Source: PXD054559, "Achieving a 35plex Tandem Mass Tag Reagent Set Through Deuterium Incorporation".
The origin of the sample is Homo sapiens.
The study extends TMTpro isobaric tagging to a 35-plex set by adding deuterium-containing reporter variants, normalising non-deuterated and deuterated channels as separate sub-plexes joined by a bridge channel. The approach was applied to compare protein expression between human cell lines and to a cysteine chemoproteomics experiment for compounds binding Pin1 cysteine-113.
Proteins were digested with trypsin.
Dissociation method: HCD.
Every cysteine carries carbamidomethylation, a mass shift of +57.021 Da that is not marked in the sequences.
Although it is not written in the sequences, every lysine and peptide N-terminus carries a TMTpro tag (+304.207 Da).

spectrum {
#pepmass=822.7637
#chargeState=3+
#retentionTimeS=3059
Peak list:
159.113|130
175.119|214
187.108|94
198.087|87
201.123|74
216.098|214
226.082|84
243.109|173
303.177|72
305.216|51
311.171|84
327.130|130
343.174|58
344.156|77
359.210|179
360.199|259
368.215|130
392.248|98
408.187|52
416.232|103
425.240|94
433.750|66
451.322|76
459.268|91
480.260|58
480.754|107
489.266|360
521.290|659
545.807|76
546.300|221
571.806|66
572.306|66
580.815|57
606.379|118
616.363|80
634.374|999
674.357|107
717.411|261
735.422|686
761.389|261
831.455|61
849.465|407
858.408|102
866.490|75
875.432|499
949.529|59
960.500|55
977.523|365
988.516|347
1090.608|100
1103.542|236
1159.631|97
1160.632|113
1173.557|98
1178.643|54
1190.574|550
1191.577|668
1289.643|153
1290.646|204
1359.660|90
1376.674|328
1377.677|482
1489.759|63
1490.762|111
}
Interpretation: SEITNQLSVSDINSQSVGGAR
Probability correct: 0.99
Modified residues: only the fixed ones; Chemical formula: C95[13C]7H173N29[15N]2O39; Theoretical neutral mass: 2465.2682 Da; Bond coverage: 19 of 20; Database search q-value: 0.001; From protein: Zinc finger FYVE domain-containing protein 16 (ZFYVE16, Q7Z3T8); Species: Homo sapiens; Observed mass: 2465.269 Da; Order taken from the database: G19-A20
Peak identities:
175.119  y1
303.177  y3
360.199  y4
459.268  y5
546.300  y6
674.357  y7
761.389  y8
875.432  y9
988.516  y10
1103.542  y11
1190.574  y12
1289.643  y13
1376.674  y14
1489.759  y15
392.248  b1
521.290  b2
634.374  b3
735.422  b4
849.465  b5
977.523  b6
1090.608  b7
343.174  y4-NH3
858.408  y9-NH3
1173.557  y12-NH3
1359.660  y14-NH3
616.363  b3-H2O
717.411  b4-H2O
831.455  b5-H2O
960.500  b6-NH3
1159.631  b8-H2O
606.379  a3
949.529  a6
159.113  int. SV-CO
187.108  int. SV
198.087  int. TN-H2O
201.123  int. LS
216.098  int. TN
243.109  int. NQ
344.156  int. TNQ
305.216  whole tag
1160.632  b8-H2O 13C
1191.577  y12 13C
1290.646  y13 13C
1377.677  y14 13C
1490.762  y15 13C